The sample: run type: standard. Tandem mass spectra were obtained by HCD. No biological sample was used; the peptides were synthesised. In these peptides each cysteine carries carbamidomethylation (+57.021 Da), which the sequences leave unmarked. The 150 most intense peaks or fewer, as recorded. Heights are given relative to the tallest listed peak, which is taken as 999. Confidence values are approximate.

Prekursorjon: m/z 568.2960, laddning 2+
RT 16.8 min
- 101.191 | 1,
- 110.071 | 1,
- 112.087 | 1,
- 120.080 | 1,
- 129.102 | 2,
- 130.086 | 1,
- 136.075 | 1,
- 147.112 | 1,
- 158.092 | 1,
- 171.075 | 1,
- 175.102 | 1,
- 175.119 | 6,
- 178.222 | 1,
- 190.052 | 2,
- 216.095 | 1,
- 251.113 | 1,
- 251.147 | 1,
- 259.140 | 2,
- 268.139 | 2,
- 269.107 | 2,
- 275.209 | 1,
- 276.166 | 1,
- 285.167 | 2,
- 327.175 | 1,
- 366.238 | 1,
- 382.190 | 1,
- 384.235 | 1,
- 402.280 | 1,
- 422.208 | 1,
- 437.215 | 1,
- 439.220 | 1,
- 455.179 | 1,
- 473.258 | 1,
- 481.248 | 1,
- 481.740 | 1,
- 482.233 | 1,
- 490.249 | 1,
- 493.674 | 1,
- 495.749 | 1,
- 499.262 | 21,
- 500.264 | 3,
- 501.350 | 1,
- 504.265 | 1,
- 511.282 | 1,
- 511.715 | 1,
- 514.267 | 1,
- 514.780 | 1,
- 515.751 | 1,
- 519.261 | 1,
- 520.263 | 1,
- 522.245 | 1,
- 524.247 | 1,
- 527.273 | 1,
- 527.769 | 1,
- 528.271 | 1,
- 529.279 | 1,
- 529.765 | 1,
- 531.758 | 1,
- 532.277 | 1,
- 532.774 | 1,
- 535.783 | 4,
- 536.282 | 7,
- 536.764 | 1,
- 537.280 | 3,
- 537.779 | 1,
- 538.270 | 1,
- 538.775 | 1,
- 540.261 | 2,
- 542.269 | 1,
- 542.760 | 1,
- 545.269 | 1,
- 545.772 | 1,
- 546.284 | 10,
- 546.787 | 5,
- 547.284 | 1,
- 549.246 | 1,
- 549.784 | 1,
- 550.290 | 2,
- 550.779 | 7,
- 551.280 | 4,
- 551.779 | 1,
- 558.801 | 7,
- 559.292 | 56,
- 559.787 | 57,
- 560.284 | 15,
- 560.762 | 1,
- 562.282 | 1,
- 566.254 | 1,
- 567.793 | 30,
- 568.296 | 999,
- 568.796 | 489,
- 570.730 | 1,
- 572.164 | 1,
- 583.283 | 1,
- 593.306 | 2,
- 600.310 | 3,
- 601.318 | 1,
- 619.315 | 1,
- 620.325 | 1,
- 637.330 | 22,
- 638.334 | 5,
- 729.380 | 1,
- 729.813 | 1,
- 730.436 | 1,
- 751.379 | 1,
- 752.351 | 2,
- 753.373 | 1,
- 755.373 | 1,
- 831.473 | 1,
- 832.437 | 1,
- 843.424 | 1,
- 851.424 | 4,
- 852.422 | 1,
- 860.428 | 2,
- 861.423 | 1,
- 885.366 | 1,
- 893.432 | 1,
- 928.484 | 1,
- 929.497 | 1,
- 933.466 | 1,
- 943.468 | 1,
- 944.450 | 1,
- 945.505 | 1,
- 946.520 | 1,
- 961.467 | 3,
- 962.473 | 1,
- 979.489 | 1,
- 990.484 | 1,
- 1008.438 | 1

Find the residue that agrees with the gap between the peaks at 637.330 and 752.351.
For a gap of 115.021, the match is aspartate (D), with residue mass 115.027.

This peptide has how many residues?
Number of residues: 9.

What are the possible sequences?
QRVDTPYTR - confident

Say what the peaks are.
175.119 y1; 276.166 y2; 536.282 y4; 637.330 y5; 752.351 y6; 851.424 y7; 504.265 y8^2; 285.167 b2; 384.235 b3; 499.262 b4; 600.310 b5; 860.428 b7; 961.467 b8; 158.092 y1-NH3; 259.140 y2-NH3; 519.261 y4-NH3; 619.315 y5-H2O; 495.749 y8-NH3^2; 268.139 b2-NH3; 482.233 b4-NH3; 583.283 b5-NH3; 943.468 b8-H2O; 944.450 b8-NH3; 559.292 precursor-H2O^2; 559.787 precursor-NH3^2; 568.296 precursor^2; 112.087 imm(R-NH3); 136.075 imm(Y); 500.264 b4 M+1; 520.263 y4-NH3 M+1; 560.284 precursor-NH3^2 M+1; 568.796 precursor^2 M+1; 601.318 b5 M+1; 638.334 y5 M+1; 852.422 y7 M+1; 962.473 b8 M+1

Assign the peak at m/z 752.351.
The peak at m/z 752.351 is y6: the last 6 residues (DTPYTR), charge 1+.

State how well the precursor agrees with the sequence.
The computed m/z is 568.2964; the error is therefore -0.6 ppm.

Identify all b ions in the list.
b2, b3, b4, b5, b7 and b8.

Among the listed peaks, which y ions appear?
y1, y2, y4, y5, y6, y7 and y8.